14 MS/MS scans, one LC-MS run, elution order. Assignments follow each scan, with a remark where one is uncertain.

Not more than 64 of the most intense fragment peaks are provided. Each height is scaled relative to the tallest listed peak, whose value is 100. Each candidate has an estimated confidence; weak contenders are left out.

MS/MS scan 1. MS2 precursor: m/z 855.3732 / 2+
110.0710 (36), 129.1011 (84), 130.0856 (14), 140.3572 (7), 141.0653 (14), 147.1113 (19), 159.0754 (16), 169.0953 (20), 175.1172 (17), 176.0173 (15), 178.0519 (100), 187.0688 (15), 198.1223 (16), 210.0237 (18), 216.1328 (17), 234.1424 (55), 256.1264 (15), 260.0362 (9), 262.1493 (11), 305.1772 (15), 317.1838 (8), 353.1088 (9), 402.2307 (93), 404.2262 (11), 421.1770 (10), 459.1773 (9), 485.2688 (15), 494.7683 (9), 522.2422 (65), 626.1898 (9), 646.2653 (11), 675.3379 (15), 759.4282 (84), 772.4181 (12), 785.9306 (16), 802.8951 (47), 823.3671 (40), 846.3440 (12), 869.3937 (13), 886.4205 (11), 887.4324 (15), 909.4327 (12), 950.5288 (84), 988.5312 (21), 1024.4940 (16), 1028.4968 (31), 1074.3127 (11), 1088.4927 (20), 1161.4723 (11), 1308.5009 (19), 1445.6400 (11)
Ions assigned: 110.0710: immonium H | 129.1011: y1-H2O | 130.0856: y1-NH3 | 147.1113: y1 | 159.0754: a2 | 187.0688: b2 | 216.1328: y2-H2O | 234.1424: y2 | 256.1264: PAS internal | 305.1772: y3 | 402.2307: y4 | 459.1773: b5 | 485.2688: y5-CH4SO | 823.3671: parent-CH4SO^2+ | 887.4324: y9-CH4SO | 1024.4940: y10-CH4SO | 1088.4927: y10 | 1161.4723: b11 | 1308.5009: b12
Candidates: {"N(+0.98)ANSAYHDSVTM(+15.99)PASK": 0.95}
Molecular formula: C70H108N20O28S
Intensity explained: 42%

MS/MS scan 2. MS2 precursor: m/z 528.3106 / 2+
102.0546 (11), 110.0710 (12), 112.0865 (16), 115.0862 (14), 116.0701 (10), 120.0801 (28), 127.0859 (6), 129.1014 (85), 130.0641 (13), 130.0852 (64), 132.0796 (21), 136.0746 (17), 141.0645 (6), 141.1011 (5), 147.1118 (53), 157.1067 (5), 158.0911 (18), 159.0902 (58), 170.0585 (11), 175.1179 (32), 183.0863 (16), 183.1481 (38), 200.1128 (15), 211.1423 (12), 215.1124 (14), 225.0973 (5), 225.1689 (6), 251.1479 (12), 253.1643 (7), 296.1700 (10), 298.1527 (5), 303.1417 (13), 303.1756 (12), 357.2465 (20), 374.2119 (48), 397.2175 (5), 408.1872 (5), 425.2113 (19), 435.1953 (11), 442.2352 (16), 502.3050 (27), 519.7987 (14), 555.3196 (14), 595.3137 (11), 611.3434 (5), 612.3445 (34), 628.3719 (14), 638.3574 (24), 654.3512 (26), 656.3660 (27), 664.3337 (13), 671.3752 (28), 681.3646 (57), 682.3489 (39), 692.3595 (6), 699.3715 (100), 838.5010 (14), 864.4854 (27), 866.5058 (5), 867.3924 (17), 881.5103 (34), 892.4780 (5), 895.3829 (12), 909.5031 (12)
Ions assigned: 102.0546: immonium E | 112.0865: immonium R-NH3 | 129.1014: y1-H2O | 130.0852: y1-NH3 | 147.1118: y1 | 200.1128: b1 | 296.1700: b2-NH3 | 357.2465: y3 | 425.2113: b3-NH3 | 442.2352: b3 | 519.7987: parent-NH3^2+ | 555.3196: b4 | 595.3137: b5-NH3 | 612.3445: b5 | 671.3752: a6 | 681.3646: b6-H2O | 682.3489: b6-NH3 | 699.3715: b6 | 838.5010: y8-H2O | 881.5103: a8 | 892.4780: b8-NH3 | 909.5031: b8
Candidates: {"(+43.01)-RIELGSPIK": 0.85}
Molecular formula: C46H82N14O14
Intensity explained: 50%

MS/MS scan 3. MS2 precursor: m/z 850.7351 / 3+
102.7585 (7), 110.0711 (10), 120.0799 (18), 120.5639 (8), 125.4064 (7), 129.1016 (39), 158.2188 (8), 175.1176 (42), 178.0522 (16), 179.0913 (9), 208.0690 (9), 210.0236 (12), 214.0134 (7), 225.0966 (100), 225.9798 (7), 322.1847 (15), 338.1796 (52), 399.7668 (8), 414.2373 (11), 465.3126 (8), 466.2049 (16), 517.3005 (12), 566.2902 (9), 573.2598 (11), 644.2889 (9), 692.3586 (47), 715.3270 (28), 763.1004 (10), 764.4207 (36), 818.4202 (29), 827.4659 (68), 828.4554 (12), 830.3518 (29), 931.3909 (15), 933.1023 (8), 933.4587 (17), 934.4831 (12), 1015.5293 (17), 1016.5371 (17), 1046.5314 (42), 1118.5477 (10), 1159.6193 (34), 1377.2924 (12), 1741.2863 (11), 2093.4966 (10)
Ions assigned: 120.0799: immonium F | 175.1176: y1 | 414.2373: y8^2+ | 466.2049: b9^2+ | 573.2598: b5 | 644.2889: b6 | 715.3270: b7 | 827.4659: y8 | 830.3518: b8 | 931.3909: b9 | 1015.5293: y10 | 1016.5371: y10 isotope
Candidates: {"RATDEAADTFDAAAQGMPGKAGLER at M+1": 0.90}
Molecular formula: C105H169N33O39S
Intensity explained: 31%

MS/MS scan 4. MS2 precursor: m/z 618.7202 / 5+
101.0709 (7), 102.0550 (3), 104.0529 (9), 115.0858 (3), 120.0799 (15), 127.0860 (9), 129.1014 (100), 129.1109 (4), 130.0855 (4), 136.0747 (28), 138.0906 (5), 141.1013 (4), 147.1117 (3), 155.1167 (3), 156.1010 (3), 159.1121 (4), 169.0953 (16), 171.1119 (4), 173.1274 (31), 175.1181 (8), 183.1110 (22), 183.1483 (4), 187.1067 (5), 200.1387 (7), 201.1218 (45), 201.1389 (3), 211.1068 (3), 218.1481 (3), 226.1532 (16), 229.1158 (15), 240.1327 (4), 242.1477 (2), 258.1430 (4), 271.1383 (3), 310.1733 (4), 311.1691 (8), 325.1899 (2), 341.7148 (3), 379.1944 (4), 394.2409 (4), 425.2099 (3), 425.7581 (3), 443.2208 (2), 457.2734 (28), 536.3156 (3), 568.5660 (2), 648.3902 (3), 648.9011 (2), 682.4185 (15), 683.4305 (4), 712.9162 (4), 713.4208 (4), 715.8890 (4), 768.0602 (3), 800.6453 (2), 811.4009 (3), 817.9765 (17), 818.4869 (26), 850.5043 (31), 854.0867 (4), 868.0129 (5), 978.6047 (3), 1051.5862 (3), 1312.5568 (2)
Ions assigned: 102.0550: a1 | 104.0529: immonium M | 120.0799: immonium F | 129.1014: y1-H2O | 129.1109: immonium R | 130.0855: y1-NH3 | 136.0747: immonium Y | 147.1117: y1 | 200.1387: y2-H2O | 201.1218: a2 | 211.1068: b2-H2O | 218.1481: y2 | 229.1158: b2 | 240.1327: PAA internal | 242.1477: LGA internal | 258.1430: SLG internal | 310.1733: b3-H2O | 311.1691: PAAA internal | 341.7148: y7^2+ | 394.2409: KPAP internal | 425.7581: y9^2+ | 457.2734: y5 | 536.3156: PKPAAA internal | 682.4185: y7 | 811.4009: y22^3+ | 850.5043: y9 | 854.0867: y24^3+ | 978.6047: y10
Candidates: {"EVVSLGAMETPREEFYEAAKPAPKPAAAK at M+2": 0.90}
Molecular formula: C138H219N35O43S
Intensity explained: 59%

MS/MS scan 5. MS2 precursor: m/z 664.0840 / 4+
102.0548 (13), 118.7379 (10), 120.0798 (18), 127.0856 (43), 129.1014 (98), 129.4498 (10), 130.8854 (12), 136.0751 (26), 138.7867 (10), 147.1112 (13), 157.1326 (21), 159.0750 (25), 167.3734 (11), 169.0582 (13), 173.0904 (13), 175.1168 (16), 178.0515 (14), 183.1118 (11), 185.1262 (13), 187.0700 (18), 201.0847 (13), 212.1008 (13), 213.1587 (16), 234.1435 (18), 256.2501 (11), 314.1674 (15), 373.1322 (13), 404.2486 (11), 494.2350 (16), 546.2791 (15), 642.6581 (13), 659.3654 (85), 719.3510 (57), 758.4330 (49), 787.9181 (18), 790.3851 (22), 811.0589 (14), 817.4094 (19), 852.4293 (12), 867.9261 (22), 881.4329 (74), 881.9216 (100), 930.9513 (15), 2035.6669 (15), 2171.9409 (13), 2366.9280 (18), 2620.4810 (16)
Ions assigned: 102.0548: immonium E | 129.1014: y1-H2O | 136.0751: immonium Y | 147.1112: y1 | 157.1326: a2 | 185.1262: b2 | 234.1435: y2 | 314.1674: b3 | 373.1322: DAEG internal | 404.2486: y4 | 719.3510: y7 | 790.3851: y8 | 881.4329: b15^2+ | 930.9513: b16^2+
Candidates: {"IAEMLEGRRDQYVAEVADAEGLSK at M+3": 0.90}
Molecular formula: C112H184N32O40S
Intensity explained: 37%

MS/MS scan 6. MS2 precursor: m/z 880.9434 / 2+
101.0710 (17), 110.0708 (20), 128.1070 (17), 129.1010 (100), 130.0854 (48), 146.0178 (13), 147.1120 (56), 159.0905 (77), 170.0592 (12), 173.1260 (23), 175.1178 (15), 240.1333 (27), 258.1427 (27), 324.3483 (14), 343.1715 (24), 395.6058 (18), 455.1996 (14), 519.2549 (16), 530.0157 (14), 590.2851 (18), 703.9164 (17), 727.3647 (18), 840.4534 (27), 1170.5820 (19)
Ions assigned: 129.1010: y1-H2O | 130.0854: y1-NH3 | 147.1120: y1 | 159.0905: immonium W | 258.1427: y2-H2O | 343.1715: b3 | 519.2549: y4 | 590.2851: y5 | 727.3647: b7 | 840.4534: b8 | 1170.5820: b11
Candidates: {"RADEALALC(+57.02)GLAGWEK at M+1": 0.90}
Molecular formula: C76H122N22O24S
Intensity explained: 66%

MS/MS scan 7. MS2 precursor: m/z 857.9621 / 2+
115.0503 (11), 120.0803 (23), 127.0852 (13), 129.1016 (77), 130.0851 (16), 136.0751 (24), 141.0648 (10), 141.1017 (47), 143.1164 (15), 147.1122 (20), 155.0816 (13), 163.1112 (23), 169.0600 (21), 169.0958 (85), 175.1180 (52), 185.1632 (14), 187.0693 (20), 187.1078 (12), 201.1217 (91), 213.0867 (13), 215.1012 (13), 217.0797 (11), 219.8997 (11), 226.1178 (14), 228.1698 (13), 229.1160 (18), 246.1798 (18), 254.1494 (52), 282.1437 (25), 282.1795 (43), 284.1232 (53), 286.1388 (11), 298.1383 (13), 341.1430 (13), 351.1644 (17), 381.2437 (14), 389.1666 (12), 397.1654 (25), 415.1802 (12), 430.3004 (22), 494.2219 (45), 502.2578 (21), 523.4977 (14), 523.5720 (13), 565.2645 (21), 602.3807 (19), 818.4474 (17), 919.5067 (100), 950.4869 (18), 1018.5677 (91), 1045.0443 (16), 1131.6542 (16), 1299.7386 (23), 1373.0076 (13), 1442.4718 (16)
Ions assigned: 129.1016: y1-H2O | 130.0851: y1-NH3 | 147.1122: y1 | 169.0600: b2-H2O | 187.0693: b2 | 228.1698: y2-H2O | 246.1798: y2 | 282.1437: b3-H2O | 282.1795: PAL internal | 284.1232: DPA internal | 286.1388: GID internal | 389.1666: TTDA internal | 397.1654: b4-H2O | 415.1802: b4 | 430.3004: y4 | 494.2219: b5-H2O | 565.2645: b6-H2O | 602.3807: y6 | 818.4474: y8 | 919.5067: y9 | 1018.5677: y10 | 1131.6542: y11 | 1299.7386: y13
Candidates: {"EGIDPALVTTDATALVK at M+1": 0.99}
Molecular formula: C75H128N18O27
Intensity explained: 50%

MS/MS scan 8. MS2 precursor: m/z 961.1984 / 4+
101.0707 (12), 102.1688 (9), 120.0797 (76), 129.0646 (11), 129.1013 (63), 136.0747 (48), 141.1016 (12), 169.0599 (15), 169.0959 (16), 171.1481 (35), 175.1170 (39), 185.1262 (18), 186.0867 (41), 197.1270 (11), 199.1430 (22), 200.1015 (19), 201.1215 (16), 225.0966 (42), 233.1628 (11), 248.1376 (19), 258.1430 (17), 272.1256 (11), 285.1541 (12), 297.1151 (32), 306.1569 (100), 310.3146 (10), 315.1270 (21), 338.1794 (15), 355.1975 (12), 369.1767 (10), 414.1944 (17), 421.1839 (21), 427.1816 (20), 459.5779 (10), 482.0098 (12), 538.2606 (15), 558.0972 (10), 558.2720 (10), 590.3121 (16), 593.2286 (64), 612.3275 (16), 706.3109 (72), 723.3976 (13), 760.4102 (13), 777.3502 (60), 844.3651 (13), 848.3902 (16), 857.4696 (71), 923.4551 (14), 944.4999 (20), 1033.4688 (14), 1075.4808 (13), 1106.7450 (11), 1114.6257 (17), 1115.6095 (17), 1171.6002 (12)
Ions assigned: 101.0707: immonium Q | 120.0797: immonium F | 136.0747: immonium Y | 171.1481: a2 | 175.1170: y1 | 185.1262: IA internal | 186.0867: GQ internal | 199.1430: b2 | 200.1015: AQ internal | 201.1215: VT internal | 285.1541: GQV internal | 297.1151: y5^2+ | 306.1569: y2 | 315.1270: EGQ internal | 414.1944: VEGQ internal | 421.1839: y3 | 593.2286: y5 | 612.3275: b6 | 706.3109: y6 | 777.3502: y7 | 848.3902: y8 | 923.4551: y17-NH3^2+ | 1033.4688: y10
Candidates: {"VVEGQVTDDVDYLTADEEDRFVIAQANAALGDDMR at M+1": 0.90}
Molecular formula: C162H254N44O62S
Intensity explained: 58%

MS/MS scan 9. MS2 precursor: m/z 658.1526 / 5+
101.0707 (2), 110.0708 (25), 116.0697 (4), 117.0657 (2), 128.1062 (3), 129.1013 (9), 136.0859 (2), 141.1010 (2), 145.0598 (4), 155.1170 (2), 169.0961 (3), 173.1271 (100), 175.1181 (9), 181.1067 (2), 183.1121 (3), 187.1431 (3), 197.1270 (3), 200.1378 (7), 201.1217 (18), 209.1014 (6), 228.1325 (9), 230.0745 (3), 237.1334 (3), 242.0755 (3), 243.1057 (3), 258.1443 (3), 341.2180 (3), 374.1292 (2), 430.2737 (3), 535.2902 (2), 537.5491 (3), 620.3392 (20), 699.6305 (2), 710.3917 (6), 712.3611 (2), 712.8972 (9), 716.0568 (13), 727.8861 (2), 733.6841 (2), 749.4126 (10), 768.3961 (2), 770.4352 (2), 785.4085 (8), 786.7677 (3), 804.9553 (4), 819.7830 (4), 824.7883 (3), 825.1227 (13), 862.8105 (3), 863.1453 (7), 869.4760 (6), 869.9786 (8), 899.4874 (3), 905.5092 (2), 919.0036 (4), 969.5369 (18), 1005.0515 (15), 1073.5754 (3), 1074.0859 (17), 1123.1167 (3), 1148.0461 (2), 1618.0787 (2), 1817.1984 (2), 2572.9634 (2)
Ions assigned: 101.0707: immonium Q | 110.0708: immonium H | 117.0657: GS-CO internal | 145.0598: GS internal | 173.1271: a2 | 175.1181: y1 | 181.1067: HA-CO internal | 183.1121: b2-H2O | 200.1378: IN-CO internal | 201.1217: b2 | 209.1014: HA internal | 228.1325: IN internal | 230.0745: DN internal | 237.1334: VH internal | 243.1057: NQ internal | 258.1443: b3 | 341.2180: INI internal | 374.1292: GSDN internal | 430.2737: y4 | 535.2902: y9^2+ | 620.3392: y11^2+ | 712.8972: y12^2+ | 716.0568: y19^3+ | 785.4085: y7 | 786.7677: y21^3+ | 804.9553: y14^2+ | 824.7883: y22^3+ | 869.4760: y15^2+ | 869.9786: y15^2+ isotope | 919.0036: y16^2+ | 969.5369: y17^2+ | 1005.0515: y18^2+ | 1073.5754: y19^2+ | 1123.1167: y20^2+
Candidates: {"SLGSDNQINIVHATVEALK(+57.02)GLQRPEEIAAR": 0.75}

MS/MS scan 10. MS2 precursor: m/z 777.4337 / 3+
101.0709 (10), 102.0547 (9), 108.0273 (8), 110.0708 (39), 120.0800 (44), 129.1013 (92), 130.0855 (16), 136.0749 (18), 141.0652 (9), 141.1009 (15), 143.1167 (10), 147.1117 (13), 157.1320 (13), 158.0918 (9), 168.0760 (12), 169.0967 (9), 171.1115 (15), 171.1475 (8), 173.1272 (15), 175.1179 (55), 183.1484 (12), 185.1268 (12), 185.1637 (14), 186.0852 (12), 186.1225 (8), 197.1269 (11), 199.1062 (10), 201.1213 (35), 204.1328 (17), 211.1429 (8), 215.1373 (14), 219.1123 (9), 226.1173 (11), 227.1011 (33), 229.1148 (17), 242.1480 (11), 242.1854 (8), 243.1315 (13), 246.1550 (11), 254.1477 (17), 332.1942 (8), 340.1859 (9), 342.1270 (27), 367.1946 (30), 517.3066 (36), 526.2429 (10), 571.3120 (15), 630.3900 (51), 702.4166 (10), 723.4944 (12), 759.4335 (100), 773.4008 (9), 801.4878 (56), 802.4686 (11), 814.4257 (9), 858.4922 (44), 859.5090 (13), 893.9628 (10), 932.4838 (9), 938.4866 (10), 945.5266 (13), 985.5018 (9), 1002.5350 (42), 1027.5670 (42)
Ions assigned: 102.0547: immonium E | 120.0800: immonium F | 158.0918: y1-NH3 | 175.1179: y1 | 186.1225: b3-H2O^2+ | 242.1854: b2 | 246.1550: y2 | 332.1942: LFA internal | 340.1859: PEI internal | 517.3066: y5 | 630.3900: y6 | 702.4166: b6 | 759.4335: y7 | 801.4878: b7 | 858.4922: y8 | 945.5266: y9 | 1027.5670: b9
Candidates: {"KLFALEVPEIADGSVEISAIAR at M+2": 0.99}
Molecular formula: C105H174N26O33
Intensity explained: 40%

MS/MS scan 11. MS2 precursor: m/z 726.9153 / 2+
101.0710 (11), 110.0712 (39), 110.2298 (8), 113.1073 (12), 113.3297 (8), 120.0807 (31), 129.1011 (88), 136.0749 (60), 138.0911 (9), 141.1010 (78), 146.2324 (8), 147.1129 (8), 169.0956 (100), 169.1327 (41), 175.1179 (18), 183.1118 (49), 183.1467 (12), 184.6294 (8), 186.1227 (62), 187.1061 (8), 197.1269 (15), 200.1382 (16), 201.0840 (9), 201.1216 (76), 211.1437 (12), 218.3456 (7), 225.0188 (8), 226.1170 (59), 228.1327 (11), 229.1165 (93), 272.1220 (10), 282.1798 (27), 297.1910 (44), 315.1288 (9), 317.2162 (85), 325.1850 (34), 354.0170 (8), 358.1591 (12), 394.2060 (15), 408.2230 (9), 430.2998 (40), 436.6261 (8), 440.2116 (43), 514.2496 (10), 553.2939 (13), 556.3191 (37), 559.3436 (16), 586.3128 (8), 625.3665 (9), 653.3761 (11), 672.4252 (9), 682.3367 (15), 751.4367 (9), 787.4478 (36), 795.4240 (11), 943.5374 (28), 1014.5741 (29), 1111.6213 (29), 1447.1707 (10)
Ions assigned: 201.1216: a2 | 226.1170: PAG internal | 228.1327: AGV internal | 229.1165: b2 | 272.1220: GVD internal | 282.1798: LPA internal | 317.2162: y2 | 325.1850: PAGV internal | 358.1591: DIE internal | 430.2998: y3 | 440.2116: PAGVD internal | 553.2939: PAGVDI internal | 556.3191: y10^2+ | 559.3436: y4 | 672.4252: y5 | 787.4478: y6 | 943.5374: y8 | 1014.5741: y9 | 1111.6213: y10
Candidates: {"LDLPAGVDIEIK(+57.02)L": 0.75}

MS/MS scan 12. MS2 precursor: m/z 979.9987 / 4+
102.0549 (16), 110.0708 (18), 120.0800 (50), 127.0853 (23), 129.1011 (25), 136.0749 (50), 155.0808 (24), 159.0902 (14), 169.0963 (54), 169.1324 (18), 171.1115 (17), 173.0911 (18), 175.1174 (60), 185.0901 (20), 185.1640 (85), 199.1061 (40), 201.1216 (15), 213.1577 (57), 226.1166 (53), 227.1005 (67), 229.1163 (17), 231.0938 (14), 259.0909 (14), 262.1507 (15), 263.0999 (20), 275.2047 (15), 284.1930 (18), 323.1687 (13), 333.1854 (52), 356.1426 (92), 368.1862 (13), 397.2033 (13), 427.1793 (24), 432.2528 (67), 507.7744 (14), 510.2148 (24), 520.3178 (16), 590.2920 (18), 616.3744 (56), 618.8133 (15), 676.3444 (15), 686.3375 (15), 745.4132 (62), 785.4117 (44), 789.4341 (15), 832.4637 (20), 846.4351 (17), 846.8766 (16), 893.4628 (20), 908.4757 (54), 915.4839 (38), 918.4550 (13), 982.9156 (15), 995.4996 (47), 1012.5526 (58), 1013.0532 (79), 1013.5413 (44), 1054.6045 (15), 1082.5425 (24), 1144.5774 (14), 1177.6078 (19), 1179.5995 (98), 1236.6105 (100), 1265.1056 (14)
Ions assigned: 102.0549: immonium E | 127.0853: GP-CO internal | 136.0749: immonium Y | 155.0808: GP internal | 171.1115: VA internal | 173.0911: AT internal | 175.1174: y1 | 185.0901: PS internal | 185.1640: a2 | 199.1061: EP-CO internal | 201.1216: LD-CO internal | 213.1577: b2 | 227.1005: EP internal | 229.1163: LD internal | 231.0938: TE internal | 259.0909: EE internal | 262.1507: y2 | 284.1930: b3 | 333.1854: y3 | 356.1426: EPE internal | 427.1793: PEEA internal | 432.2528: y4 | 590.2920: y11^2+ | 616.3744: y6 | 618.8133: y12^2+ | 745.4132: y7 | 785.4117: b14^2+ | 908.4757: y8 | 995.4996: y9 | 1012.5526: b18^2+ | 1013.0532: b18^2+ isotope | 1082.5425: y10 | 1179.5995: y11 | 1236.6105: y12
Candidates: {"VLAMLRGEKEDVLDLVLEPEEATEGPSSYEAIVASR at M+1": 0.90}
Molecular formula: C170H279N43O60S
Intensity explained: 69%

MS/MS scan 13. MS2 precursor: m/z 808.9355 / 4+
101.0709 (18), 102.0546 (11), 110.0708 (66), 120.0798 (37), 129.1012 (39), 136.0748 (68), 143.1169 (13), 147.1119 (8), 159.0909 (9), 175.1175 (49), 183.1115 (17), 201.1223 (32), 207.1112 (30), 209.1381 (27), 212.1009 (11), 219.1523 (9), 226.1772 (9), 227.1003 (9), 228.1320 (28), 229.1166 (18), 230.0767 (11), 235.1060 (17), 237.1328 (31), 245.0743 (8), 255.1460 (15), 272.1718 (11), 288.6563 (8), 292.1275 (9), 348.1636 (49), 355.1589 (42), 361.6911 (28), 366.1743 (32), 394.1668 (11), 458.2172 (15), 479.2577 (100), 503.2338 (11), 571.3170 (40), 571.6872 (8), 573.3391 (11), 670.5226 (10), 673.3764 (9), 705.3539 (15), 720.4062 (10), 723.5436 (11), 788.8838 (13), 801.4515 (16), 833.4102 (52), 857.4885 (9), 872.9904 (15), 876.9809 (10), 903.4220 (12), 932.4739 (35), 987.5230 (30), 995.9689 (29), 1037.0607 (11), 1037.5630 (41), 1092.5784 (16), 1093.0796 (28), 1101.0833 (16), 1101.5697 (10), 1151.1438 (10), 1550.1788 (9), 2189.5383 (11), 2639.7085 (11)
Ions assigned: 101.0709: immonium Q | 102.0546: immonium E | 110.0708: immonium H | 120.0798: immonium F | 175.1175: y1 | 201.1223: VE-CO internal | 209.1381: a2 | 227.1003: PE internal | 228.1320: QV internal | 229.1166: VE internal | 230.0767: ND internal | 237.1328: b2 | 245.0743: DE internal | 288.6563: b5^2+ | 348.1636: b3-H2O | 355.1589: PEQ internal | 366.1743: b3 | 479.2577: b4 | 573.3391: y4 | 705.3539: b6 | 801.4515: y6 | 833.4102: b7 | 872.9904: y14^2+ | 932.4739: b8 | 987.5230: y16^2+ | 1037.0607: y17^2+ | 1037.5630: y17^2+ isotope | 1092.5784: y18-NH3^2+ | 1093.0796: b19-H2O^2+ | 1101.0833: y18^2+
Candidates: {"HVEIPEQVVQVNDEIFVKVIDIDLERR at M+1": 0.99}
Molecular formula: C144H235N39O45
Intensity explained: 61%

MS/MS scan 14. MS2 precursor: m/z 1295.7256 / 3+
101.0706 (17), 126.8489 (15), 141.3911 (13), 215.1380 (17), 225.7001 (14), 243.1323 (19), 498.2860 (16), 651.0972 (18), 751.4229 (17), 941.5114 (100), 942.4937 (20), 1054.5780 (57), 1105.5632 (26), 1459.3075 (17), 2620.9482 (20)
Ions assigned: 215.1380: a2 | 243.1323: b2 | 941.5114: y8 | 1054.5780: y9
Candidates: {"ELVPAATVELTLRDGLPEGVPSVTLATVLPMAWPALR at M+2": 0.60}

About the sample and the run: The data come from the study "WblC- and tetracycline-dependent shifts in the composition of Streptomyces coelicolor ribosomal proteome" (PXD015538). The sample derives from Streptomyces coelicolor A3(2). The study tests whether the antibiotic-responsive transcription factor WblC (WhiB7) changes the protein composition of ribosomes during tetracycline stress in Streptomyces coelicolor. 70S ribosome fractions from untreated wild type, tetracycline-treated wild type and tetracycline-treated ΔwblC cells were compared by label-free quantitative proteomics. The sample: strain: A3(2); material: 70S ribosome fraction; genotype: wild type; treatment: untreated. Peptides were generated by digestion with trypsin. Which instrument and fragmentation? Q Exactive and HCD.